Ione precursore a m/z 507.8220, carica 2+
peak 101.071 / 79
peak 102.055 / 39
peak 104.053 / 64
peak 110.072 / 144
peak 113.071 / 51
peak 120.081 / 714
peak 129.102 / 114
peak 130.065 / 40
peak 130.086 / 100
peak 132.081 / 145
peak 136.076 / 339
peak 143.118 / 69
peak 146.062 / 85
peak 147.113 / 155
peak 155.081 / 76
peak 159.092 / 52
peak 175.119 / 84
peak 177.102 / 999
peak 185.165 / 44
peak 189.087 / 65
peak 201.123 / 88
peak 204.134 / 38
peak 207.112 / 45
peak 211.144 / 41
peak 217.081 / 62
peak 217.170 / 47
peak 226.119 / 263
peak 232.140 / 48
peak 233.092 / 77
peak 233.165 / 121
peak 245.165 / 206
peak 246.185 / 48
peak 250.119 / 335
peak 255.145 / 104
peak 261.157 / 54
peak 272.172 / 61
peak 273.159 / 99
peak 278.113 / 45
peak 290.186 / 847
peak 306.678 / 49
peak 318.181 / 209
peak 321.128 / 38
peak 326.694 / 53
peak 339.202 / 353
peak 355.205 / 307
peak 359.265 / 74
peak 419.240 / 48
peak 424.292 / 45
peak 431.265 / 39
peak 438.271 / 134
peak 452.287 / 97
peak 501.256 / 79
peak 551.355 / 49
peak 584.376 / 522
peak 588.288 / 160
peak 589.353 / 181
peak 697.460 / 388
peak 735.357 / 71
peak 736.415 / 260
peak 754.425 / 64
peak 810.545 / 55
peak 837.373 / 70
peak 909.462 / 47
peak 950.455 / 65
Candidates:
  (cam)-FIIPQIVK 80%
Fragment matches: a1 = 177.102 | a2 = 290.186 | imm F = 120.081 | y5 = 584.376 | y6 = 697.460 | IPQ internal = 339.202 | PQ internal = 226.119 | b2 = 318.181 | y1 = 147.113 | PQIV internal = 438.271 | y1-H2O = 129.102 | y1-NH3 = 130.086 | IIPQ internal = 452.287 | imm Q = 101.071 | y3 = 359.265 | y7 = 810.545 | IP internal = 211.144 | b3 = 431.265

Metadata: The study's record names Homo sapiens and Mus musculus. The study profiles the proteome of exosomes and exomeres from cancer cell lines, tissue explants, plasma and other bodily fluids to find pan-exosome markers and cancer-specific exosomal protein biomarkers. For digestion, trypsin was used. Method used for fragmentation: HCD.